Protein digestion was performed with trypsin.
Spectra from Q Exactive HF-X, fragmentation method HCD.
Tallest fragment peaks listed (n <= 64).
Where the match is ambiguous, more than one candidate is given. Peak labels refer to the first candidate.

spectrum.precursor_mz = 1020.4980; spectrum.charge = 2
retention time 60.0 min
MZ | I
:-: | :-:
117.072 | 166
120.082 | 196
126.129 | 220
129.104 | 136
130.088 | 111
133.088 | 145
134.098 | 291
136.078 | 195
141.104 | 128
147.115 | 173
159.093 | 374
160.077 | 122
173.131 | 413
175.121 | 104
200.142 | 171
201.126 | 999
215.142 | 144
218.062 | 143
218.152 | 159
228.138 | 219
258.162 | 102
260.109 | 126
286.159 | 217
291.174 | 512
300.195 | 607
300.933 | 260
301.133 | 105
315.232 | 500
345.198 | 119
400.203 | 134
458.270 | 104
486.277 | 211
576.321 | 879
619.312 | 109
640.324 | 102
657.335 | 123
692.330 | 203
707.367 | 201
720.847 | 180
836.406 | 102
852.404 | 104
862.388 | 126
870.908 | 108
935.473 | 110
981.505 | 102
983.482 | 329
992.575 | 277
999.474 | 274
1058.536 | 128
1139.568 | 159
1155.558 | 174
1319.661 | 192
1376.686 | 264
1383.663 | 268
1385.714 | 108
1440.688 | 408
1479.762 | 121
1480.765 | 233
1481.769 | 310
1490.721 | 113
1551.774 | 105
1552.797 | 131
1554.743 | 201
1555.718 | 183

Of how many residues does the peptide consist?
The peptide is 18 residues long.

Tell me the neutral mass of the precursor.
The m/z less the proton mass (1.00728), all multiplied by 2, is 2038.981 Da.

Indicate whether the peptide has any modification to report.
Yes, oxidation on M8.

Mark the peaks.
* 147.115 = y1 +K
* 218.152 = y2 +A
* 576.321 = y5 +PNF
* 707.367 = y6 +M
* 836.406 = y7 +E
* 983.482 = y8 +F
* 1139.568 = y10 +GV
* 1383.663 = y12 +PM[Oxidation]
* 692.330 = y12^2
* 1440.688 = y13 +G
* 720.847 = y13^2
* 870.908 = y15^2 +WN
* 201.126 = b2 +TV
* 300.195 = b3 +V
* 486.277 = b4 +W
* 129.104 = y1-18
* 130.088 = y1-17
* 200.142 = y2-18
* 1319.661 = y12-64
* 1376.686 = y13-64
* 1490.721 = y14-64
* 862.388 = y15-17^2
* 173.131 = a2
* 258.162 = internal VW-28
* 286.159 = internal VW
* 301.133 = internal WN
* 400.203 = internal VWN
* 120.082 = Imm-F
* 159.093 = Imm-W

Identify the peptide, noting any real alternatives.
{"TVVWNGPM[Oxidation]GVFEMPNFAK": "good, 90%"}

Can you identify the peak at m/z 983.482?
The ion y8 gives the peak at m/z 983.482; it corresponds to the last 8 residues (FEMPNFAK), charge 1+.

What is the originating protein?
Phosphoglycerate kinase (pgk, A0AB35G0F9, Leuconostoc gelidum), residues 321 to 338 (not unique: other genes encoding it, 1).

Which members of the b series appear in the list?
b2, b3 and b4.